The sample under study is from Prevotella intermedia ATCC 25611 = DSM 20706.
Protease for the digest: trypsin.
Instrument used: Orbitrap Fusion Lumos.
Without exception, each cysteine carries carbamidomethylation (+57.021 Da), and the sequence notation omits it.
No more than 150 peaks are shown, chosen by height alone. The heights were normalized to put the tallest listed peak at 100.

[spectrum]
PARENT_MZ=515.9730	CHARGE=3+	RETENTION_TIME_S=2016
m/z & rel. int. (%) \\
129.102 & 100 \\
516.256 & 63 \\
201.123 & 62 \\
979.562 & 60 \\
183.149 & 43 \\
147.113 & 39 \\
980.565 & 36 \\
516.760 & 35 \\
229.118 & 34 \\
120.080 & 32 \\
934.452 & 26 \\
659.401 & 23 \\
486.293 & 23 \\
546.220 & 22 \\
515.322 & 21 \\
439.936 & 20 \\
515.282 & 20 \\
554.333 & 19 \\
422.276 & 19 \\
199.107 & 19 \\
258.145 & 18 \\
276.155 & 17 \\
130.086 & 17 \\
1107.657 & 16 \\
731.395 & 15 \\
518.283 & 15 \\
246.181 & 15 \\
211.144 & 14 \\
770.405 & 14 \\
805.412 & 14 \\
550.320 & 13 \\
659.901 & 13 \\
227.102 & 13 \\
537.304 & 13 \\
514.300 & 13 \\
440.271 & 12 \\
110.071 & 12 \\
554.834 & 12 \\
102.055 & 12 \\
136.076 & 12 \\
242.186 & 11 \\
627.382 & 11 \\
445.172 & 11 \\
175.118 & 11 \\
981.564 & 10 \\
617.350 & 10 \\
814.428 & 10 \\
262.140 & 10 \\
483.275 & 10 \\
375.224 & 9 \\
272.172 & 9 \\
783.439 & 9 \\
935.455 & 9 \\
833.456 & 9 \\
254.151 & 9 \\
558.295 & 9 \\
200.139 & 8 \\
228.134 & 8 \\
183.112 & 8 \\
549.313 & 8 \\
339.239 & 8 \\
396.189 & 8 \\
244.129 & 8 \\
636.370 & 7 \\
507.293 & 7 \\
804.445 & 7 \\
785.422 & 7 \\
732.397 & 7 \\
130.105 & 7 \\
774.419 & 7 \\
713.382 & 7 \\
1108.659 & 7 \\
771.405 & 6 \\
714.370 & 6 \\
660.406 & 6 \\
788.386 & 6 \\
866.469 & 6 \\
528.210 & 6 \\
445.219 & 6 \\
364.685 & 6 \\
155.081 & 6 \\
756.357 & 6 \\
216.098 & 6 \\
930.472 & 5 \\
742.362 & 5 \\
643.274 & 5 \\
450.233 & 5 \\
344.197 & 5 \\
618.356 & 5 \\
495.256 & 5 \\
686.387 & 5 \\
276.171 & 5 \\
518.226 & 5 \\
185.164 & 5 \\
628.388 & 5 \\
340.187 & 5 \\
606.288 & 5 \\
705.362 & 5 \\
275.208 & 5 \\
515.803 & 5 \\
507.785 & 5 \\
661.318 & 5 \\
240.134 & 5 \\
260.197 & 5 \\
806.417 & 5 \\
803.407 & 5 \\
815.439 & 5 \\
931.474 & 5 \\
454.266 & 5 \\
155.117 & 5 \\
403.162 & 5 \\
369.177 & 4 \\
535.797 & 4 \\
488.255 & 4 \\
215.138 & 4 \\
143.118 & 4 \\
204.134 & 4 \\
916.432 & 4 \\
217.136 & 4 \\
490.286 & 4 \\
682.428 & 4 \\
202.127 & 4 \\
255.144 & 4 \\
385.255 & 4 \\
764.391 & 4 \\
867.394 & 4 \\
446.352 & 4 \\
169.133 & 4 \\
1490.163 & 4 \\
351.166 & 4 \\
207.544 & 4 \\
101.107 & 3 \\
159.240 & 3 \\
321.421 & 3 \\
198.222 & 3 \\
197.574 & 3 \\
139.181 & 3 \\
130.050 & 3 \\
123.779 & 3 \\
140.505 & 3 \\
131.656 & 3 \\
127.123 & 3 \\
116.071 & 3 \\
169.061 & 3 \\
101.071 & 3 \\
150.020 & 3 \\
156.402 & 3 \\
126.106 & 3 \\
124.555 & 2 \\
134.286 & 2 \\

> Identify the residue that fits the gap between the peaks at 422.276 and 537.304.
The spacing comes out at 115.028. That corresponds to aspartate (D), residue mass 115.027.

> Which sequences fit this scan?
1. VEPIKPVFVDFKK	0.99

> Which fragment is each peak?
129.102 (y1-H2O), 201.123 (a2), 979.562 (y8), 147.113 (y1), 980.565 (y8+i), 229.118 (b2), 120.080 (imm F), 659.401 (y11(2+)), 439.936 (y11(3+)), 554.333 (y9(2+)), 422.276 (y3), 130.086 (y1-NH3), 1107.657 (y9), 550.320 (b5-NH3), 659.901 (y11(2+)+i), 537.304 (y4), 440.271 (y11(3+)+i), 554.834 (y9(2+)+i), 102.055 (imm E), 981.564 (y8+2i), 783.439 (y6), 558.295 (int(PVFVD)), 339.239 (int(PIK)), 636.370 (y5), 130.105 (y1-H2O+i), 1108.659 (y9+i), 660.406 (y11(2+)+2i), 344.197 (int(PVF)), 340.187 (int(EPI)), 705.362 (int(PVFVDF)), 275.208 (y2), 490.286 (y8(2+)), 682.428 (int(PIKPVF)), 202.127 (a2+i), 101.107 (imm K)